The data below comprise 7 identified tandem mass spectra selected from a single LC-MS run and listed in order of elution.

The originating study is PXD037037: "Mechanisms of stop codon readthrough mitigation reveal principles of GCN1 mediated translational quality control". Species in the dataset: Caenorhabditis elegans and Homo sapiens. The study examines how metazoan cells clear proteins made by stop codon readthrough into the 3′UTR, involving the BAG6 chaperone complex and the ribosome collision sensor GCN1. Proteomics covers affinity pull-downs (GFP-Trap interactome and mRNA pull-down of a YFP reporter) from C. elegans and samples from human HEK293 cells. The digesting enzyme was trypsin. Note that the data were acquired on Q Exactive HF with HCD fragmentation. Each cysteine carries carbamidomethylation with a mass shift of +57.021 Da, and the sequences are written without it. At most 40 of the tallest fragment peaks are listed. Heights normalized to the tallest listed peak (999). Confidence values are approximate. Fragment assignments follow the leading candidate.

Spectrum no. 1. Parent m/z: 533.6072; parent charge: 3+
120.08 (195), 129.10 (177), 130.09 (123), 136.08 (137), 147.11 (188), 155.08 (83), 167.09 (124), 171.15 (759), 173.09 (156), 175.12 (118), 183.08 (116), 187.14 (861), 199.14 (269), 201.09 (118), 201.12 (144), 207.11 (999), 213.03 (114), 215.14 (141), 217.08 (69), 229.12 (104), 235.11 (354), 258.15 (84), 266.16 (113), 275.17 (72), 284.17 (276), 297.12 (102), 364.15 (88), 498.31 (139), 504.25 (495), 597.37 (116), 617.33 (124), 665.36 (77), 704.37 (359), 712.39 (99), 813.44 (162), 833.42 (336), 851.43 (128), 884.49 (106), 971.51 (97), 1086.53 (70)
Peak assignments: 147.11 y1+, 284.17 y2+, 498.31 y4+, 597.37 y5+, 712.39 y6+, 813.44 y7+, 884.49 y8+, 971.51 y9+, 1086.53 y10+, 199.14 b2+, 129.10 y1-H2O+, 130.09 y1-NH3+, 266.16 y2-H2O+, 171.15 a2+
Potential peptides: {"VVEANDSATDVTLHK": "very strong, 99%"}
Monoisotopic mass: 1597.7948 Da
From protein: Probable mitochondrial import inner membrane translocase subunit tin-44 (tin-44, O02161)
Residues: 198-212
Residues the ladder does not order: E3-N5, T12-L13
Likely interfering peptide: SFESLGTGNR/2 at m/z 534.26, with 175.12 y1+, 235.11 b2+, 364.15 b3+, 504.25 y5+, 617.33 y6+, 704.37 y7+, 833.42 y8+

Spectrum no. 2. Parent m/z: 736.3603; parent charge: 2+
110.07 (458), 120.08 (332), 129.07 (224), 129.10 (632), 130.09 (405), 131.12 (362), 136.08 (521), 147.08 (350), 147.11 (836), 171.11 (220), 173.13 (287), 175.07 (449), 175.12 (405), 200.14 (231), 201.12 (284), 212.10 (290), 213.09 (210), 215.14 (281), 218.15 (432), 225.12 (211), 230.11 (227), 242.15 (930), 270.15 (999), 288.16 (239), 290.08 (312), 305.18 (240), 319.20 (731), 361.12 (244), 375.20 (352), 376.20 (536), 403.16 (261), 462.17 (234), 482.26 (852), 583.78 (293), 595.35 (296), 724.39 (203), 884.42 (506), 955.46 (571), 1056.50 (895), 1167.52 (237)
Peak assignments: 147.11 y1+, 218.15 y2+, 319.20 y3+, 482.26 y4+, 595.35 y5+, 724.39 y6+, 884.42 y7+, 955.46 y8+, 1056.50 y9+, 175.07 b2+, 288.16 b3+, 129.10 y1-H2O+, 130.09 y1-NH3+, 200.14 y2-H2O+, 201.12 y2-NH3+, 583.78 y10-H2O++, 270.15 b3-H2O+, 147.08 a2+, 212.10 internal-QT-H2O, 230.11 internal-QT, 242.15 internal-LQ, 290.08 internal-CE, 361.12 internal-ACE, 403.16 internal-CEI, 462.17 internal-TACE, 136.08 imm(Y)
Potential peptides: {"SSLQTACEIYTAK": "very strong, 99%"}
Monoisotopic mass: 1470.7024 Da
From protein: Tumor susceptibility gene 101 protein (tsg-101, O76258)
Residues: 320-332
Residues the ladder does not order: none

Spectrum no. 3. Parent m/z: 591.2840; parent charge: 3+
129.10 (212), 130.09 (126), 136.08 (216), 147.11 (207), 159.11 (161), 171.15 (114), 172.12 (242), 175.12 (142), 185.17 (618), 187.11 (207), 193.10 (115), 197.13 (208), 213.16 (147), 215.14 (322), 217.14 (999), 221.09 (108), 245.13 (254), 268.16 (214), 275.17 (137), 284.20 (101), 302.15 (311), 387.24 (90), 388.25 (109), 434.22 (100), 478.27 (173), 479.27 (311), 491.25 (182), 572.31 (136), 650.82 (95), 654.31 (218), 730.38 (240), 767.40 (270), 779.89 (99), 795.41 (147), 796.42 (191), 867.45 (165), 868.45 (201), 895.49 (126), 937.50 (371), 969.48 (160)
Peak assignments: 147.11 y1+, 275.17 y3+, 388.25 y4+, 969.48 y9+, 650.82 y12++, 129.10 y1-H2O+, 130.09 y1-NH3+, 215.14 a2+
Potential peptides: {"ELNDPSFPHTMDIGAK": "strong, 90%"}
Monoisotopic mass: 1770.8247 Da
From protein: UDP-glucuronosyltransferase (ugt-61, O16276)
Residues: 233-248
Residues the ladder does not order: E1-D4, P5-F7, P8-D12, G14-A15

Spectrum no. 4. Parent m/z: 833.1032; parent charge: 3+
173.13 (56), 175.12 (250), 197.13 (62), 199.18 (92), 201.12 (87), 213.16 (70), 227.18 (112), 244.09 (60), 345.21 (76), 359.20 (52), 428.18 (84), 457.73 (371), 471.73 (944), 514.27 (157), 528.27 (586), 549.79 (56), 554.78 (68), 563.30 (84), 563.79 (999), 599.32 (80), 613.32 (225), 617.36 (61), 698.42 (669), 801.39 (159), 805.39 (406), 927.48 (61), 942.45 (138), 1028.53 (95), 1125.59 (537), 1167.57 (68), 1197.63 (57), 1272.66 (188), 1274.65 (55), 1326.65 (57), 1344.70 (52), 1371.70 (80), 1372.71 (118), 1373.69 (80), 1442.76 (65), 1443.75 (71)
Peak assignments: 175.12 y1+, 698.42 y6+, 927.48 y8+, 1028.53 y9+, 1125.59 y10+, 563.30 y10++, 1272.66 y11+, 1442.76 y13+, 805.39 b7+, 942.45 b8+, 471.73 b8++, 528.27 b9++, 563.79 b10++, 613.32 b11++, 1372.71 b12+, 554.78 b10-H2O++, 197.13 internal-PV, 213.16 internal-VL, 244.09 internal-AGD, 428.18 internal-PTND
Potential peptides: {"IRYEAGDHLAVFPTNDPVLVDR": "strong, 90%"}
Monoisotopic mass: 2496.2761 Da
From protein: NADPH--cytochrome P450 reductase (emb-8, Q09590)
Residues: 304-325
Residues the ladder does not order: I1-D7, N15-D16, P17-D21

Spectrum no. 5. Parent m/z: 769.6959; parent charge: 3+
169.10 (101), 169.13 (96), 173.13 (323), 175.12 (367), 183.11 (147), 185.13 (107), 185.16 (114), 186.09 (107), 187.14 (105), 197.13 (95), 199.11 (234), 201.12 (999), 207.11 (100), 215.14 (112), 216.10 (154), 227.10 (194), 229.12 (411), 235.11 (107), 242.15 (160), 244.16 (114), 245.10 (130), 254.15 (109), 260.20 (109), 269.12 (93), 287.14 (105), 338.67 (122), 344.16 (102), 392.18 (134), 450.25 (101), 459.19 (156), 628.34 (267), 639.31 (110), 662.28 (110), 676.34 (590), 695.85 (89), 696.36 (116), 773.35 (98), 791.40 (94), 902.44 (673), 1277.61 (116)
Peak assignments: 175.12 y1+, 676.34 y5+, 338.67 y5++, 902.44 y7+, 185.13 b2+, 242.15 b3+, 344.16 internal-PM[+15.9949]V, 392.18 internal-YDL, 459.19 internal-PM[+15.9949]VD
Potential peptides: {"ALGYDLPM[+15.9949]VDEGQPEPEFQR": "strong, 90%"}
Monoisotopic mass: 2306.0525 Da
From protein: Spectrin alpha chain (spc-1, Q21408)
Residues: 2313-2332
Residues the ladder does not order: A1-L2, Y4-Q13, P14-E15, P16-Q19

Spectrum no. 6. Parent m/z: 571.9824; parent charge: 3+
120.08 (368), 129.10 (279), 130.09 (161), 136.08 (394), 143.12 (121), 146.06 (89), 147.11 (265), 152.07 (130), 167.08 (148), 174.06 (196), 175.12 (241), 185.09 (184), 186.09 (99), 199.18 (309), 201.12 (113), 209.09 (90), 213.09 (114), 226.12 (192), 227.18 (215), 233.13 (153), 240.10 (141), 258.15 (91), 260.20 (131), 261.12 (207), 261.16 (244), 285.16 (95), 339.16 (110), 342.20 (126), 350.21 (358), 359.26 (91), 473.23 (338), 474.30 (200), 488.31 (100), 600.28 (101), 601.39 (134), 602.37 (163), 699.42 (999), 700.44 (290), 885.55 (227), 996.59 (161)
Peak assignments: 175.12 y1+, 474.30 y4+, 602.37 y5+, 699.42 y6+, 350.21 y6++, 996.59 y9+, 240.10 b2-NH3+, 339.16 b3-NH3+, 600.28 b5-NH3+, 120.08 imm(F)
Potential peptides: {"QQVNFTPSIPQSVLR": "strong, 90%"}
Monoisotopic mass: 1712.9210 Da
From protein: Calponin-like protein OV9M (clik-1, Q23050)
Residues: 63-77
Residues the ladder does not order: Q1-T6, P7-I9, S12-L14

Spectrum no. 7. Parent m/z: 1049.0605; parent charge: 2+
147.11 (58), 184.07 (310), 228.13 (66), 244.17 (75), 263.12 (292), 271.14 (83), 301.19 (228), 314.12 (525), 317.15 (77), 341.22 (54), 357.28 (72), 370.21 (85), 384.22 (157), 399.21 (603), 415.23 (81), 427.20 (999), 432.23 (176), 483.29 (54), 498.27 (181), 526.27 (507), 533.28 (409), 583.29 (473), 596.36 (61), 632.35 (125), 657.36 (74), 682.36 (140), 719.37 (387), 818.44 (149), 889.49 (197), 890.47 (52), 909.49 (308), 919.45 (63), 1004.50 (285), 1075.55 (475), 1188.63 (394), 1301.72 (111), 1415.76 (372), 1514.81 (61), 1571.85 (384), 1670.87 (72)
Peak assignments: 147.11 y1+, 244.17 y2+, 301.19 y3+, 432.23 y4+, 533.28 y5+, 632.35 y6+, 719.37 y7+, 818.44 y8+, 889.49 y9+, 1004.50 y10+, 1075.55 y11+, 1188.63 y12+, 1301.72 y13+, 1415.76 y14+, 1571.85 y16+, 314.12 b3+, 427.20 b4+, 526.27 b5+, 583.29 b6+, 682.36 b7+, 909.49 b9+, 399.21 a4+, 498.27 a5+, 228.13 internal-NL, 271.14 internal-GVN, 341.22 internal-NLL, 370.21 internal-VGVN, 384.22 internal-GVNL
Potential peptides: {"[-17.0265]-QAMLVGVNLLADAVSVTMGPK": "very strong, 99%"}
Monoisotopic mass: 2096.1010 Da
From protein: Chaperonin homolog Hsp-60, mitochondrial (hsp-60, P50140)
Residues: 29-49
Residues the ladder does not order: Q1-M3